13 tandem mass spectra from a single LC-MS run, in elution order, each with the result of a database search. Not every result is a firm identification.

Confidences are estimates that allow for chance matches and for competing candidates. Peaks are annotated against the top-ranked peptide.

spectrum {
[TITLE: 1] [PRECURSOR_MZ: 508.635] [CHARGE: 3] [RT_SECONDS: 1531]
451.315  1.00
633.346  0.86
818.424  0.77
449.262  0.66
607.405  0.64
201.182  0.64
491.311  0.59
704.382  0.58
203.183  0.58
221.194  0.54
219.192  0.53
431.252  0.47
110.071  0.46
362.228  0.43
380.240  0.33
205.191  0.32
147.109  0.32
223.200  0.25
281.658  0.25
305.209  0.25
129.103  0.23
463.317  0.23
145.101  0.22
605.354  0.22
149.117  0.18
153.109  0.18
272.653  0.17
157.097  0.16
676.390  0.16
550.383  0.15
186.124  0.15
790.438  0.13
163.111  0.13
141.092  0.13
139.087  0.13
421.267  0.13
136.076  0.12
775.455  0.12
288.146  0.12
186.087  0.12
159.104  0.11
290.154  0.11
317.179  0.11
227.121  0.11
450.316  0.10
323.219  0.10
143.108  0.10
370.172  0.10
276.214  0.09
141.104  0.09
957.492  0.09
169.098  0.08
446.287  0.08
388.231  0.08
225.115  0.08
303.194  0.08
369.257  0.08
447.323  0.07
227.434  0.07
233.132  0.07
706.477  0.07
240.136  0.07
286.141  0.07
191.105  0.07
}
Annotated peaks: y(1) 451.315, y(2) 550.383, y(3) 607.405, y(4) 706.477, b(1) 362.228, b(2) 449.262, b(4) 633.346, b(5) 704.382, b(6) 818.424, b(2)-H2O 431.252, b(8)-NH3 957.492, a(2) 421.267, a(4) 605.354, a(5) 676.390, internal-P(ox)AAN 370.172, whole tag 305.209
Best hit: (itraq8)-GSP(ox)AANVGVK(itraq8)
Match confidence: fair, 75%
Alternatives: something unlisted (speculative, 25%)

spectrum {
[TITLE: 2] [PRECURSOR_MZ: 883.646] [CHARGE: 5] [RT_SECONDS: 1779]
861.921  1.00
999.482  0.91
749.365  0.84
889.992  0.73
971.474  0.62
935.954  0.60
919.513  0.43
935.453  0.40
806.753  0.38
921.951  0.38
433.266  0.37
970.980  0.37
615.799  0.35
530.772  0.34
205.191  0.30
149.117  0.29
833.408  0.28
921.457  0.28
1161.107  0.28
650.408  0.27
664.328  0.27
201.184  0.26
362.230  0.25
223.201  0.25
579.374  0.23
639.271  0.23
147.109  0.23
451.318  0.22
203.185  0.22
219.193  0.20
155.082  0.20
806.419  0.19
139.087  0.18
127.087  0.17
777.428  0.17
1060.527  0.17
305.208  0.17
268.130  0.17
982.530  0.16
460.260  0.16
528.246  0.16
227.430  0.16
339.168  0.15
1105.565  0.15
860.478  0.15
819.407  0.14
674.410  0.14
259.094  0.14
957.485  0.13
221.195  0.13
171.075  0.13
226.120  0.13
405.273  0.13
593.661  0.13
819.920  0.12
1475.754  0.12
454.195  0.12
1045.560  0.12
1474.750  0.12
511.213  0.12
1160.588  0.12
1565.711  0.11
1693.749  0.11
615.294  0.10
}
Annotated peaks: y(1) 451.318, y(3) 579.374, y(4) 650.408, y(7) 919.513, y(7)++ 460.260, y(9) 1105.565, y(13)++ 889.992, y(13)+++ 593.661, y(15)++ 982.530, y(19)++ 1160.588, y(20)+++ 806.419, b(1) 362.230, b(2) 433.266, b(8) 1060.527, b(8)++ 530.772, b(10)++ 615.799, b(11)++ 664.328, b(13)++ 749.365, b(15)++ 833.408, b(16)++ 861.921, b(17)++ 935.453, b(18)++ 970.980, b(19)++ 999.482, a(2) 405.273, internal-GP-CO 127.087, internal-GP 155.082, internal-P(ox)G 171.075, internal-GPA 226.120, internal-P(ox)GP 268.130, internal-PP(ox)GAD 454.195, internal-PP(ox)GADG 511.213, internal-P(ox)GAK(itraq8) 674.410, internal-P(ox)GAK(itraq8)GE 860.478, y(20)+++ isotope 806.753, b(17)++ isotope 935.954, b(18)++ isotope 971.474
Best hit: (itraq8)-GAP(ox)GDRGEP(ox)GPP(ox)GPAGFAGPP(ox)GADGQP(ox)GAK(itraq8)GEPGDAGAK(itraq8)
Match confidence: fair, 65%
Alternatives: something unlisted (speculative, 35%)

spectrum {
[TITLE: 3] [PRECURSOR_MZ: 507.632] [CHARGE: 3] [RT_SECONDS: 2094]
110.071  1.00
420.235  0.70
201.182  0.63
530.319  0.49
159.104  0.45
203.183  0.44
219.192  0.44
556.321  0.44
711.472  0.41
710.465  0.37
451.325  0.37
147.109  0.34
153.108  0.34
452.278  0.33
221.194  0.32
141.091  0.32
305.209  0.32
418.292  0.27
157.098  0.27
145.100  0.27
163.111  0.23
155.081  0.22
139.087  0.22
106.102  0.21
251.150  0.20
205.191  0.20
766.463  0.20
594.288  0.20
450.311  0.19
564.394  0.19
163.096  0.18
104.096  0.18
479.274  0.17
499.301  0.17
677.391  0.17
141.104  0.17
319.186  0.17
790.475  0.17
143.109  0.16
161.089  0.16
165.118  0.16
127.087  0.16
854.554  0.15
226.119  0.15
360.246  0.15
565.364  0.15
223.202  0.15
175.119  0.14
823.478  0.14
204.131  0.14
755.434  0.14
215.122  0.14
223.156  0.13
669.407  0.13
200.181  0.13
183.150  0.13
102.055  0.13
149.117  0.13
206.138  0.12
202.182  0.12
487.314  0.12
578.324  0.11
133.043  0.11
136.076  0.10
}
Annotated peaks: y(1) 175.119, y(5) 499.301, y(6) 556.321, y(7) 669.407, y(8) 766.463, y(9) 823.478, b(3) 530.319, b(6) 755.434
Best hit: (itraq8)-PAGPAGPIGPVGAR
Match confidence: good, 90%
Modified residues: an iTRAQ 8-plex tag on the N-terminus | Bond coverage: 7 of 13 | Species: Capra hircus | Cleavage: one end was not made by the enzyme

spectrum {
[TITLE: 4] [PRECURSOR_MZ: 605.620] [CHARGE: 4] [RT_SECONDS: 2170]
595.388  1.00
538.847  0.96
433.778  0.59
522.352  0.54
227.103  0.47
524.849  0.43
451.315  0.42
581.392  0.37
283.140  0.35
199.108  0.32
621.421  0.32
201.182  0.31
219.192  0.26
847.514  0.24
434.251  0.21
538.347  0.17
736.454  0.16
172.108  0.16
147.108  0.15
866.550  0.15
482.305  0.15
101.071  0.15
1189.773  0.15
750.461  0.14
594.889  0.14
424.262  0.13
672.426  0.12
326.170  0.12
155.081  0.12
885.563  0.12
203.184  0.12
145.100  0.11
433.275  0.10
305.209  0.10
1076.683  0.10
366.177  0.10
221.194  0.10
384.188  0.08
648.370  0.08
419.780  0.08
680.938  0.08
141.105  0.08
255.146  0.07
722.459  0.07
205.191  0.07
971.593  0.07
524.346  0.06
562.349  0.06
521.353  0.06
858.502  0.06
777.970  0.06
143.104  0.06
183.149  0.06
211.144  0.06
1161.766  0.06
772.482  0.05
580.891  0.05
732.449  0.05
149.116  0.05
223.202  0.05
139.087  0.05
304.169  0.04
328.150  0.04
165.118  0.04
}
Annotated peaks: y(1) 451.315, y(2) 522.352, y(3) 621.421, y(4) 750.461, y(5) 847.514, y(5)++ 424.262, b(1) 434.251, b(2) 866.550, b(2)++ 433.778, b(3)++ 482.305, b(4) 1076.683, b(4)++ 538.847, b(5) 1189.773, b(5)++ 595.388, b(7)++ 672.426, b(8)++ 736.454, y(4)-H2O 732.449, b(9)-H2O++ 777.970, internal-PG 155.081, internal-PL-CO 183.149, internal-TP 199.108, internal-PL 211.144, internal-PE 227.103, internal-PGQ 283.140, internal-PEV 326.170, internal-TPE 328.150, internal-PGQT 384.188, immonium Q 101.071, whole tag 305.209
Best hit: (itraq8)-EK(itraq8)PLLPGQTPEVAK(itraq8)
Match confidence: firm, 99%
Modified residues: an iTRAQ 8-plex tag on the N-terminus, an iTRAQ 8-plex tag on K2 and an iTRAQ 8-plex tag on K14 | Bond coverage: 12 of 13 | Species: Capra hircus | Cleavage: one end was not made by the enzyme

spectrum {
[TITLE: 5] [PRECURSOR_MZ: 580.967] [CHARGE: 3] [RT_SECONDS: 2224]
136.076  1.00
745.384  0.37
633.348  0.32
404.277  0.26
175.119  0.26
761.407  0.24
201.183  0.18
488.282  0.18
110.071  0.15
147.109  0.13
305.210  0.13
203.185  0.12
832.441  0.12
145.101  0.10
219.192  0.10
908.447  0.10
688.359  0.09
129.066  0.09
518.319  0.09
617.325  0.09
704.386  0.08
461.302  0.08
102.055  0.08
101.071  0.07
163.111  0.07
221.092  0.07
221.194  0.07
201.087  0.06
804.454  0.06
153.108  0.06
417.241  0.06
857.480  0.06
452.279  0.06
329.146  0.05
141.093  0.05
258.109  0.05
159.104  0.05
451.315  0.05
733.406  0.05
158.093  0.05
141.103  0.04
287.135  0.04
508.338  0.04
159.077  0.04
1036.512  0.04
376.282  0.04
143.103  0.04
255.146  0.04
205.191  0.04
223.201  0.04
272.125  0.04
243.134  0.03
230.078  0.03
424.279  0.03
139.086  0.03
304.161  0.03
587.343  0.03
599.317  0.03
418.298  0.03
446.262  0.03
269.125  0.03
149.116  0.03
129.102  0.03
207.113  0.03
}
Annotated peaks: y(1) 175.119, y(2) 304.161, y(3) 417.241, y(4) 488.282, y(5) 617.325, y(6) 688.359, y(7) 745.384, y(8) 908.447, y(10) 1036.512, b(1) 404.277, b(2) 461.302, b(3) 518.319, b(4) 633.348, b(5) 704.386, b(6) 761.407, b(7) 832.441, y(1)-NH3 158.093, y(2)-NH3 287.135, y(5)-H2O 599.317, a(1) 376.282, a(7) 804.454, internal-AG-CO 101.071, internal-AG 129.066, internal-AE 201.087, internal-YG 221.092, internal-GGN(deam) 230.078, internal-LE 243.134, internal-GAE 258.109, internal-AEA 272.125, internal-GAEA 329.146, immonium E 102.055, immonium Y 136.076, whole tag 305.210
Best hit: (itraq8)-VGGN(deam)AGAYGAEALER isolated at M+1
Match confidence: good, 90%
Modified residues: an iTRAQ 8-plex tag on the N-terminus and deamidation on N4 | Bond coverage: 14 of 14

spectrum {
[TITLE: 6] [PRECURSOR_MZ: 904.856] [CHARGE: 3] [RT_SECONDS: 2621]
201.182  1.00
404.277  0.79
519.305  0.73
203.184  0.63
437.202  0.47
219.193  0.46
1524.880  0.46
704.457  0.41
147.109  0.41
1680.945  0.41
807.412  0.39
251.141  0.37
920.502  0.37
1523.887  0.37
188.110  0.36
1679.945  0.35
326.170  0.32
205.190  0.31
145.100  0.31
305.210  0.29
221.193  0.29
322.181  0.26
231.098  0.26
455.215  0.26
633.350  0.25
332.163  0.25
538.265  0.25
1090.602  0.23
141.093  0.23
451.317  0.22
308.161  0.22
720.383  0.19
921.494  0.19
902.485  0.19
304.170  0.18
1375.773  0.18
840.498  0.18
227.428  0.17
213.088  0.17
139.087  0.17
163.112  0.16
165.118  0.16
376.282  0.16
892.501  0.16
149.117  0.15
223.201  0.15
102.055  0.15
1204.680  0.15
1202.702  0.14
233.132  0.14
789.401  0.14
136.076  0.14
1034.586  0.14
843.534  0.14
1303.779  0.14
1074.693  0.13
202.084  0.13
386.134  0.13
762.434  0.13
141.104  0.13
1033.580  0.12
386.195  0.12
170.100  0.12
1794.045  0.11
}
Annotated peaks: y(1) 451.317, y(4) 704.457, y(7) 1074.693, y(9) 1303.779, y(11) 1523.887, y(11)++ 762.434, y(13) 1679.945, y(13)++ 840.498, b(1) 404.277, b(2) 519.305, b(3) 633.350, b(4) 720.383, b(5) 807.412, b(6) 920.502, b(7) 1033.580, b(8) 1090.602, y(5)-NH3 843.534, b(5)-H2O 789.401, b(6)-H2O 902.485, a(1) 376.282, a(6) 892.501, immonium Y 136.076, whole tag 305.210, b(7) isotope 1034.586, y(11) isotope 1524.880, y(13) isotope 1680.945
Best hit: (itraq8)-VN(deam)NSSLIGVGYTQTLRPGVK(itraq8)
Match confidence: good, 95%
Modified residues: an iTRAQ 8-plex tag on the N-terminus, deamidation on N2 and an iTRAQ 8-plex tag on K20 | Bond coverage: 13 of 19

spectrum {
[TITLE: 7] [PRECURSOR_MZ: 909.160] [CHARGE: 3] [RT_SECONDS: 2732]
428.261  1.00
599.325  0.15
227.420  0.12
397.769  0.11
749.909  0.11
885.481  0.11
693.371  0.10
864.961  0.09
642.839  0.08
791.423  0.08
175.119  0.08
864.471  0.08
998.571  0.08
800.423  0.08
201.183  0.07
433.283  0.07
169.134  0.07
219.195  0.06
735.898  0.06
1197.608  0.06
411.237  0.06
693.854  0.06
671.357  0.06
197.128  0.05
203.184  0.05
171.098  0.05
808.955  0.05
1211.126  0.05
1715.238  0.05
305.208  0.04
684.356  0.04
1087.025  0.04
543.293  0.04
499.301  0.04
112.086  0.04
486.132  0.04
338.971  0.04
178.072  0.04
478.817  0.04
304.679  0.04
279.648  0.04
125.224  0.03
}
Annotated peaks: y(1) 175.119, y(4) 428.261, y(5) 543.293, y(9) 885.481, y(10) 998.571, b(5)++ 599.325, b(6)++ 642.839, b(7)++ 693.371, b(8)++ 749.909, b(9)++ 800.423, b(10)++ 864.471, y(4)-NH3 411.237, b(7)-H2O++ 684.356, b(9)-H2O++ 791.423, internal-PV-CO 169.134, internal-PV 197.128, immonium R-NH3 112.086
Best hit: (itraq8)-K(itraq8)AC(cam)GD(cam)STLTQITAGLDPVGR
Match confidence: fair, 70%
Alternatives: something unlisted (speculative, 30%)

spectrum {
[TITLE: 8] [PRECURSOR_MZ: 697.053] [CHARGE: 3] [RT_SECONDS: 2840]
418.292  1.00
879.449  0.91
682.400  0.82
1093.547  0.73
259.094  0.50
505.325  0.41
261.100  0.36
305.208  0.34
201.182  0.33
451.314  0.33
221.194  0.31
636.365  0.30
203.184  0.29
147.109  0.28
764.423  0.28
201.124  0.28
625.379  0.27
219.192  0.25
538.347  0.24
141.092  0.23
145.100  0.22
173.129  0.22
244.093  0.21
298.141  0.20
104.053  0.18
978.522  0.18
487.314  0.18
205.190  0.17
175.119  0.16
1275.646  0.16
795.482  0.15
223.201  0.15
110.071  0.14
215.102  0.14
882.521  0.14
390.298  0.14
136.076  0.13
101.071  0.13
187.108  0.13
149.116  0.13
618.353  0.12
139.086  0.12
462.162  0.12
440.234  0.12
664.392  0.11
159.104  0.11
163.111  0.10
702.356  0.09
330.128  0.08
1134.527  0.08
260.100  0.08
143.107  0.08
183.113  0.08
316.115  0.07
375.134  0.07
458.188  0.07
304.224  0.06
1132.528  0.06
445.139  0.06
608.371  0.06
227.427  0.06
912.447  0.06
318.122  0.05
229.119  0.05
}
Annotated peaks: y(1) 451.314, y(2) 538.347, y(3) 625.379, y(4) 682.400, y(5) 795.482, y(6) 882.521, b(1) 418.292, b(2) 505.325, b(3) 636.365, b(4) 764.423, b(5) 879.449, b(6) 978.522, b(7) 1093.547, y(4)-H2O 664.392, b(2)-H2O 487.314, b(3)-H2O 618.353, b(9)-H2O 1275.646, a(1) 390.298, a(3) 608.371, internal-LS-CO 173.129, internal-LS-H2O 183.113, internal-DV-CO 187.108, internal-LS 201.124, internal-DV 215.102, internal-DL 229.119, internal-QD 244.093, internal-DVD 330.128, internal-QDVD 458.188, internal-SMQD 462.162, immonium Q 101.071, immonium M 104.053, whole tag 305.208
Best hit: (itraq8)-ISMQDVDLSLGSSK(itraq8) isolated at M+1
Match confidence: firm, 99%
Modified residues: an iTRAQ 8-plex tag on the N-terminus and an iTRAQ 8-plex tag on K14 | Bond coverage: 13 of 13 | Species: Capra hircus

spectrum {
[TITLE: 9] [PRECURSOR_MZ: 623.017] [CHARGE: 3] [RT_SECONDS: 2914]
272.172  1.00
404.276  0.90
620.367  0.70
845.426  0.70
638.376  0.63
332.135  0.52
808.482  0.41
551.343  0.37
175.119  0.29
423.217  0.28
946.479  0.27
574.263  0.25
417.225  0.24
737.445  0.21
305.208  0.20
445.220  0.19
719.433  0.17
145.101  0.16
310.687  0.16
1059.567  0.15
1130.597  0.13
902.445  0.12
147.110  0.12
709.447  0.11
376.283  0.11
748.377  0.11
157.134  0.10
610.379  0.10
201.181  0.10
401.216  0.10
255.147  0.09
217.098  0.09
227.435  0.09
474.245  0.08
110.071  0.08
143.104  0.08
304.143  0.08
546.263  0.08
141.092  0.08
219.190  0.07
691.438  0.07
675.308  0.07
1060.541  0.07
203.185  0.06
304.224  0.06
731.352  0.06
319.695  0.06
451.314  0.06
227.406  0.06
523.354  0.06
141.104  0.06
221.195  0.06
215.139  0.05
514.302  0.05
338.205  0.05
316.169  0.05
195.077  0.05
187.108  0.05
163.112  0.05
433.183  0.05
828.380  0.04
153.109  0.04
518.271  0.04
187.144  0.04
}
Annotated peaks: y(1) 175.119, y(2) 272.172, y(3) 401.216, y(4) 514.302, y(6) 748.377, y(7) 845.426, y(7)++ 423.217, y(8) 946.479, y(9) 1059.567, y(10) 1130.597, b(1) 404.276, b(2) 551.343, b(3) 638.376, b(4) 737.445, b(5) 808.482, y(2)-NH3 255.147, y(6)-NH3 731.352, b(3)-H2O 620.367, b(4)-H2O 719.433, a(1) 376.283, a(2) 523.354, a(3) 610.379, internal-SV 187.108, internal-IT-CO 187.144, internal-PD(-h2o) 195.077, internal-IT 215.139, internal-PD(-h2o)H 332.135, internal-TPD(-h2o)H 433.183, internal-PD(-h2o)HL 445.220, internal-PD(-h2o)HLE 574.263, immonium H 110.071
Best hit: (itraq8)-VFSVAITPD(-h2o)HLEPR
Match confidence: good, 85%
Alternatives: something unlisted (speculative, 15%)
Modified residues: an iTRAQ 8-plex tag on the N-terminus and dehydration on D9 | Bond coverage: 12 of 13

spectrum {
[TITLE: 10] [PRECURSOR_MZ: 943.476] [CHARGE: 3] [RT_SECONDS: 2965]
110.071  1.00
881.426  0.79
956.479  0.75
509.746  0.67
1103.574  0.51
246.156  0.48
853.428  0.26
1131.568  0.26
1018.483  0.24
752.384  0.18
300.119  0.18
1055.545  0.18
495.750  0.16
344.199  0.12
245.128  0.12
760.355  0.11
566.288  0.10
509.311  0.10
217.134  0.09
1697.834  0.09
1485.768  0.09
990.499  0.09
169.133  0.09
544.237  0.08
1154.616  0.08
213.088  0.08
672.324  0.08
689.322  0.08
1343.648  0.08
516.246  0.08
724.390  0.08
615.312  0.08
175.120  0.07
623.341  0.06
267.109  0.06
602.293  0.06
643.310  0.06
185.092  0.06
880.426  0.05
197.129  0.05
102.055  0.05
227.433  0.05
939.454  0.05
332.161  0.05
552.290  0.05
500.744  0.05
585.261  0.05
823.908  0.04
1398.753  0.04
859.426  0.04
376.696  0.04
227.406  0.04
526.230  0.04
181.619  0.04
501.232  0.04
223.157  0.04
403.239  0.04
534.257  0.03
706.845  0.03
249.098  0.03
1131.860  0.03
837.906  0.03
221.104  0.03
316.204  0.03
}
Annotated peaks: none
Best hit: not identified

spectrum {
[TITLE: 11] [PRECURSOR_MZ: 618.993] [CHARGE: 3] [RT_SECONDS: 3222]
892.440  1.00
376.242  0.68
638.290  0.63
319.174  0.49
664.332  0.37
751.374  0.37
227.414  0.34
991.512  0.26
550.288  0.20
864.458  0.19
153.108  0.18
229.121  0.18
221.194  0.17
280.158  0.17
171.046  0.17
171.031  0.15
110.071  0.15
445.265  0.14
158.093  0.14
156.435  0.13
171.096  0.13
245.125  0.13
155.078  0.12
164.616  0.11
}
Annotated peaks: y(3) 319.174, y(6) 638.290, y(7) 751.374, y(8) 864.458, b(2) 550.288, b(3) 664.332, b(5) 892.440, b(6) 991.512, y(1)-NH3 158.093, y(2)-NH3 245.125
Best hit: (itraq8)-AC(pam)NLDVILGFDGSR
Match confidence: fair, 75%
Alternatives: something unlisted (speculative, 25%)

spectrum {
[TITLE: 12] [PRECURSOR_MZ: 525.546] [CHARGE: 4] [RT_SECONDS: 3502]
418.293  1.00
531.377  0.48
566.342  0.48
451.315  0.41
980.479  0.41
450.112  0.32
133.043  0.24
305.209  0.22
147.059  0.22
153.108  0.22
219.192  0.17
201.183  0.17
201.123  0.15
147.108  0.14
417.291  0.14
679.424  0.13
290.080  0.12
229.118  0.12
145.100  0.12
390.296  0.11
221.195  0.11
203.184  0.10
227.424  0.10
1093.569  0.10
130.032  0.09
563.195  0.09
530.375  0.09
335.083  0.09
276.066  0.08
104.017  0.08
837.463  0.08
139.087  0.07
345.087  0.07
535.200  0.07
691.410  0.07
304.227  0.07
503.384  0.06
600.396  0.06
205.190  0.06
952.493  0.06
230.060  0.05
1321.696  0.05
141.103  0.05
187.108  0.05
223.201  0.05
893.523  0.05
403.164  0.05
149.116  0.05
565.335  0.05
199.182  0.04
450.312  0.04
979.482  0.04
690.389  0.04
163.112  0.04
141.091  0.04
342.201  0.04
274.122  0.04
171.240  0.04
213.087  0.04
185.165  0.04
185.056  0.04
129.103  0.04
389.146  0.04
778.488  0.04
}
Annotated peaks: none
Best hit: not identified

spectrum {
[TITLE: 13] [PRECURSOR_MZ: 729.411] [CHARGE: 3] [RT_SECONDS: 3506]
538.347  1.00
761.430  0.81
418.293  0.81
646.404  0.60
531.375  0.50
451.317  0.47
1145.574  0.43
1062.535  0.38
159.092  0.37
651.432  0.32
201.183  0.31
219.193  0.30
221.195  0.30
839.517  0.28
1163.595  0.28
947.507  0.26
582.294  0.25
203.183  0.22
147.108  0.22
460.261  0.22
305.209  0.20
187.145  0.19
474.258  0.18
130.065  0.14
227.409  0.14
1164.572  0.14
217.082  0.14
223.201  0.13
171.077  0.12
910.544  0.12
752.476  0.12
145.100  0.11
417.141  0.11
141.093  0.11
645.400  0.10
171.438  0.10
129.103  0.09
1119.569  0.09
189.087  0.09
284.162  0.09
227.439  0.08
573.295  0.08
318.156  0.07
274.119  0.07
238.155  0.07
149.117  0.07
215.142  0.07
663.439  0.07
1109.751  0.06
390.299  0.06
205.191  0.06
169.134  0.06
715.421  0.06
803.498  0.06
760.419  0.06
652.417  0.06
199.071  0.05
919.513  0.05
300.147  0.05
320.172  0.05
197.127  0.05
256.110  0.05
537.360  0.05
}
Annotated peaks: y(1) 451.317, y(2) 538.347, y(3) 651.432, y(4) 752.476, y(5) 839.517, y(6) 910.544, b(1) 418.293, b(2) 531.375, b(3) 646.404, b(4) 761.430, b(5) 947.507, b(6) 1062.535, b(7) 1163.595, b(7)-H2O 1145.574, a(1) 390.299, a(5) 919.513, internal-ST-H2O 171.077, internal-ST 189.087, internal-DT-H2O 199.071, internal-DT 217.082, internal-DN(deam)W 417.141, immonium W 159.092, whole tag 305.209
Best hit: (itraq8)-LLDN(deam)WDTLASTLSK(itraq8)
Match confidence: firm, 99%
Modified residues: an iTRAQ 8-plex tag on the N-terminus, deamidation on N4 and an iTRAQ 8-plex tag on K14 | Bond coverage: 13 of 13

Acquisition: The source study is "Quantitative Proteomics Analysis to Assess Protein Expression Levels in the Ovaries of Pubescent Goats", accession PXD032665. In terms of species, the sample is from Capra hircus. The sample: strain: Anhui white goat; material: ovary; itraq mix: prepubertal and pubertal ovaries. Proteolysis: trypsin. The instrument used was Q Exactive HF.